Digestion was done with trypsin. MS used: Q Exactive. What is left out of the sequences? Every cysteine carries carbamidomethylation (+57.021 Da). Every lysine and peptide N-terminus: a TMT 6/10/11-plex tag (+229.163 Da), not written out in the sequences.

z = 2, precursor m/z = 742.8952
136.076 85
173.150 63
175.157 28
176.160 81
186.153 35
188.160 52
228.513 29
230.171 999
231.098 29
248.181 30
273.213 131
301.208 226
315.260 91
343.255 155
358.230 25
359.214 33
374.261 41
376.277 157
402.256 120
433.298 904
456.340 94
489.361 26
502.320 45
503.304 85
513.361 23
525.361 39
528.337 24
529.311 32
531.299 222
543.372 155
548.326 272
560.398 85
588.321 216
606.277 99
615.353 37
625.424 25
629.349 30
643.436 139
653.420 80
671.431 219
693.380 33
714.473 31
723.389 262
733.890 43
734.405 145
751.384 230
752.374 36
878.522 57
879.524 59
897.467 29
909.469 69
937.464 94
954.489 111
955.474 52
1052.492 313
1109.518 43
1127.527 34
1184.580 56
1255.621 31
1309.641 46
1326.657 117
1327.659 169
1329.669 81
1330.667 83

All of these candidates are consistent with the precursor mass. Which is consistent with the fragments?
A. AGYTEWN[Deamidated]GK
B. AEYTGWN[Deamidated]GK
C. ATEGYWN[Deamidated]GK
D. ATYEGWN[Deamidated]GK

C
Matched b and y ions per candidate: 11 for A, 10 for B, 15 for C and 11 for D.

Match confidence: near certain, 99%
Annotated peaks:
imm. Y: 136.076
whole tag: 230.171
internal-TE: 231.098
a1: 273.213
b1: 301.208
a2: 374.261
y1: 376.277
b2: 402.256
y2: 433.298
a3: 503.304
b3: 531.299
y3: 548.326
b4: 588.321
a5: 723.389
parent-H2O²⁺: 733.890
y4: 734.405
b5: 751.384
y5: 897.467
a6: 909.469
b6: 937.464
y6: 954.489
b7: 1052.492
b8: 1109.518
y8: 1184.580